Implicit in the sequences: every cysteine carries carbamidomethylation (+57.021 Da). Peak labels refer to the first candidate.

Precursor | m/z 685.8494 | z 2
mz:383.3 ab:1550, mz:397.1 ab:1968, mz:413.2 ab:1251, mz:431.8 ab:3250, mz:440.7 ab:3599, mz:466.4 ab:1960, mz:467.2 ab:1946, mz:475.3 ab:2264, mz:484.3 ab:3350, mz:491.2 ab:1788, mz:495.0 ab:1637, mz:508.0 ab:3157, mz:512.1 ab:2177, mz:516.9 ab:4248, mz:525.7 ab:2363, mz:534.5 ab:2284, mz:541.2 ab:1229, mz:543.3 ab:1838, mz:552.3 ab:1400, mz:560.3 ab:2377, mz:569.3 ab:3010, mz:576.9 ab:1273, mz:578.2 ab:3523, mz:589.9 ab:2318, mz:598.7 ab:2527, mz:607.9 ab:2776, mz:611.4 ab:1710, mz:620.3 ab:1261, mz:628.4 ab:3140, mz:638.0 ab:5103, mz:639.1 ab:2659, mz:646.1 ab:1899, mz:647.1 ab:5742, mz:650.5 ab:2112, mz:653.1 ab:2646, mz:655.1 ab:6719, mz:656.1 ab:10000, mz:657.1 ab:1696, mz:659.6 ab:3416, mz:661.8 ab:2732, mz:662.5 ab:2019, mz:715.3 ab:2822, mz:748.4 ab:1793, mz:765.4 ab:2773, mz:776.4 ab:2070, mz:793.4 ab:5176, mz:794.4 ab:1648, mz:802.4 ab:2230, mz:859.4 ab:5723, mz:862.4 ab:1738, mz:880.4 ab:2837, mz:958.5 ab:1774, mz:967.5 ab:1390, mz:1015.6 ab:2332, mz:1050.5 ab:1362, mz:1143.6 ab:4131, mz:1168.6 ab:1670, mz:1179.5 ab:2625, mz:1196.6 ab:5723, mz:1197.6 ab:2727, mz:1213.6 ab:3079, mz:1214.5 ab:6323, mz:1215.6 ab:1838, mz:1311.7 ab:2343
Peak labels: 413.2 b5 | 440.7 b10^2 | 484.3 a6 or b11^2 | 491.2 y4 | 512.1 b6 | 541.2 a7 | 552.3 b7-17 | 560.3 y5-18 | 569.3 b7 | 578.2 y5 | 607.9 y13^2 | 715.3 y6 | 765.4 a9 | 776.4 b9-17 | 793.4 b9 | 794.4 b9 isotope | 802.4 y7 | 859.4 y8 | 862.4 b10-18 | 880.4 b10 | 958.5 y9 | 967.5 b11 | 1050.5 b12-18 | 1143.6 y12 | 1179.5 b13-17 | 1196.6 b13 | 1197.6 b13 isotope | 1214.5 y13 | 1215.6 y13 isotope
Likeliest peptide: RAGAGVGSHSSTQR
Assignment confidence: 99%
Competing matches: none close
PTMs: none
Calculated monoisotopic mass: 1369.6811 Da
Bonds covered: 10 of 13
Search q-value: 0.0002
Neutral mass: 1369.684 Da
Order not fixed by the main ion series: G3-G5, T12-Q13

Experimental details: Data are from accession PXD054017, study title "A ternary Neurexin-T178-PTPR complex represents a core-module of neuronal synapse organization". The study's record names Mus musculus and Rattus norvegicus. Recorded for this sample: material: brain membrane fraction; treatment: affinity purification with anti-NRX1-3; method: Orbitrap Elite, CID top10. Proteolysis: trypsin. Fragmentation type: CID. Low-resolution MS/MS; allow 0.5 m/z on fragment masses.